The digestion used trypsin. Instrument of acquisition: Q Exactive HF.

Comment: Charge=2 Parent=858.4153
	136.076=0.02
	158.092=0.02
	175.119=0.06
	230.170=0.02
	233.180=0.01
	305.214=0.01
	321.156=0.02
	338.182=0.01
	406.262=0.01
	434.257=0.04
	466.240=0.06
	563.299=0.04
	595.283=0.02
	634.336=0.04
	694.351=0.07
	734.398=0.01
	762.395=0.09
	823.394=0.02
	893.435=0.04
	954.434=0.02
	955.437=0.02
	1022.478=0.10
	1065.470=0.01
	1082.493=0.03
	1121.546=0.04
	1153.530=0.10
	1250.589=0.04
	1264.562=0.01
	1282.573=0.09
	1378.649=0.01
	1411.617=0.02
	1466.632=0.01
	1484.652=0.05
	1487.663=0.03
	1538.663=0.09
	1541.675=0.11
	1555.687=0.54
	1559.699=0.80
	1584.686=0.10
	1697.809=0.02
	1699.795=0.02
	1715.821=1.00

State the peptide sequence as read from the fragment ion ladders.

Neutral mass 1714.816 Da (precursor m/z 858.4153, 2+).

Here is the y series, read from the C-terminus and starting from water plus a proton (19.018):
y1 175.119: +156.101 = R
y2 338.182: +163.063 = Y
y3 466.240: +128.058 = Q
y4 595.283: +129.043 = E
y5 694.351: +99.068 = V
y6 823.394: +129.043 = E
y7 954.434: +131.040 = M
y8 1082.493: +128.059 = Q
y9 1153.530: +71.037 = A
y10 1282.573: +129.043 = E
Spacing between the final y ion and MH+: 433.25 = E with the terminal +304.21

Start at 1.007 (a proton) and follow the b series from the N-terminus:
b1 434.257: +433.250 = E with the terminal +304.21
b2 563.299: +129.042 = E
b3 634.336: +71.037 = A
b4 762.395: +128.059 = Q
b5 893.435: +131.040 = M
b6 1022.478: +129.043 = E
b7 1121.546: +99.068 = V
b8 1250.589: +129.043 = E
b9 1378.649: +128.060 = Q
Delta mass, final b ion to full peptide (MH+ minus water): 319.16 = a gap consistent with R + Y

The peptide in the match is (tmtpro)-EEAQMEVEQYR, at 1714.816 Da by calculation.

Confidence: very strong, 99%
What each peak is: 1715.82 precursor, 1022.48 b6, 1153.53 y9, 1282.57 y10, 762.40 b4, 694.35 y5, 466.24 y3, 175.12 y1, 1250.59 b8, 893.44 b5, 563.30 b2, 434.26 b1, 634.34 b3, 1121.55 b7, 1082.49 y8, 136.08 imm(Y), 823.39 y6, 955.44 y7 isotope, 158.09 y1-17, 321.16 y2-17, 954.43 y7, 595.28 y4, 1378.65 b9, 305.21 cleaved tag, 338.18 y2, 734.40 a4, 406.26 a1, 1065.47 y8-17, 1264.56 y10-18